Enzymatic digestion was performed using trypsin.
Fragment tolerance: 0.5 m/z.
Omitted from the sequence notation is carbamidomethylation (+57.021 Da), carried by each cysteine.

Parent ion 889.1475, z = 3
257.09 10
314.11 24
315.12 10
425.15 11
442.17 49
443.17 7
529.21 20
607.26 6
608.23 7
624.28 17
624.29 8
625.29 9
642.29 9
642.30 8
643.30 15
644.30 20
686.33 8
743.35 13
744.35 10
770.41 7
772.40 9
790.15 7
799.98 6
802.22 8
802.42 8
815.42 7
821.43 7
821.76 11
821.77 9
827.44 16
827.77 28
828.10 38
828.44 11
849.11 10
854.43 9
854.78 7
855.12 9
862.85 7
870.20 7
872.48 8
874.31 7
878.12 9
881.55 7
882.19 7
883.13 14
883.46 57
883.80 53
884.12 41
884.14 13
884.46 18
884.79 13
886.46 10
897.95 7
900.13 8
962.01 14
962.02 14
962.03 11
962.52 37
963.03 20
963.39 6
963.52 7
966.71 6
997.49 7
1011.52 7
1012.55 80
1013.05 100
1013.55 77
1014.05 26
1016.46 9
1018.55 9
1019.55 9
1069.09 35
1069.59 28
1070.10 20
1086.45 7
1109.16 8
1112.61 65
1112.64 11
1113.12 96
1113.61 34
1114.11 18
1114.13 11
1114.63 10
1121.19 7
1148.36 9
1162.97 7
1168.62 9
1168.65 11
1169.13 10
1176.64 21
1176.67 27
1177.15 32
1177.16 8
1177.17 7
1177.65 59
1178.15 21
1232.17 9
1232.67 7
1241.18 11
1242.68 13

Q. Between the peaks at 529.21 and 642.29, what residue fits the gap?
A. Peak-to-peak difference 113.08; matches leucine or isoleucine (L/I), residue mass 113.08.

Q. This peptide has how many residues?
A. It has 25 residues.

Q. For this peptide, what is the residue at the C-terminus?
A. The residue is lysine (K).

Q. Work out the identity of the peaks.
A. {"b3": 314.11, "b4-NH3": 425.15, "b4": 442.17, "b4 iso1": 443.17, "b5": 529.21, "b6": 642.29, "y6": 644.30, "b7": 743.35, "y7": 772.40, "b16-H2O++": 815.42, "y23+++": 827.77, "y8-NH3": 854.43, "b17++": 897.95, "y18++": 962.52, "b10-NH3": 997.49, "b19++": 1011.52, "y19++": 1013.05, "y9": 1018.55, "y20++": 1069.09, "y21++": 1113.12, "y22++": 1177.15, "y23++": 1241.18}

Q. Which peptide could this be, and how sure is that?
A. NAQQSITGTLLHVNGLFVQTLEGPK (prob. 99%)

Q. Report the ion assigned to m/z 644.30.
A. The ion observed at m/z 644.30 is y6. It represents the last 6 residues (TLEGPK), charge 1+.

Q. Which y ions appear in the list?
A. y6, y7, y9, y18, y19, y20, y21, y22 and y23.

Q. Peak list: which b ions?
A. b3, b4, b5, b6, b7, b17 and b19.